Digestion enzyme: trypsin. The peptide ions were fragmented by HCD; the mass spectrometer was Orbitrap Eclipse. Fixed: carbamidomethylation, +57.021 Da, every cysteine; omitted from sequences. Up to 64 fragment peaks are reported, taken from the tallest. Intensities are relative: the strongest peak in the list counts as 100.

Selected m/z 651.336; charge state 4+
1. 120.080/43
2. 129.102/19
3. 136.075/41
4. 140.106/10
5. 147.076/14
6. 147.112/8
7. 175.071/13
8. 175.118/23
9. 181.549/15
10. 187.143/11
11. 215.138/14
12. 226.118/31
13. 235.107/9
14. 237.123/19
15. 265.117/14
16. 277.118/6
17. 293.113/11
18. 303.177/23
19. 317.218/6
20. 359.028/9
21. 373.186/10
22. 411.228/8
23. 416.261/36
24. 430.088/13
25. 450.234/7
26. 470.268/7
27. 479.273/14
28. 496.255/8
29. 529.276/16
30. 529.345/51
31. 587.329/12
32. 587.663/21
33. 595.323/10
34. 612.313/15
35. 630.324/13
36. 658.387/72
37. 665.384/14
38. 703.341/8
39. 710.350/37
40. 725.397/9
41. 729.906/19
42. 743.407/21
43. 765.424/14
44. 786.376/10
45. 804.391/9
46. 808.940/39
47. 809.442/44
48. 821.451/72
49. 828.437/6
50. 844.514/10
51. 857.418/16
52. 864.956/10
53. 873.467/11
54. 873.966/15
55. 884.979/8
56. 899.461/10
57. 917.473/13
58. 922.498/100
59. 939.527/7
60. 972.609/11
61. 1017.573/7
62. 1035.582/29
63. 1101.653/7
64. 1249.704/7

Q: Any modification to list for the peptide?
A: No, none.

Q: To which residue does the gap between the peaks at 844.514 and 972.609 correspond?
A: They sit 128.095 apart, and that matches lysine (K) (residue mass 128.095).

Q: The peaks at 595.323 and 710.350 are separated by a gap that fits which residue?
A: Delta = 115.027; match: aspartate (D) (residue mass 115.027).

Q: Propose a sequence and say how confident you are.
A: KFGYVDFESAEDLEKALELTGLK
Assignment confidence: almost certain

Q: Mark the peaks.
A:
147.112,y1
317.218,y3
844.514,y8
972.609,y9
1101.653,y10
665.384,y12^2
729.906,y13^2
765.424,y14^2
808.940,y15^2
873.467,y16^2
496.255,b4
595.323,b5
710.350,b6
857.418,b7
129.102,y1-18
864.956,y16-17^2
120.080,imm(F)
136.075,imm(Y)
809.442,y15^2 iso1
873.966,y16^2 iso1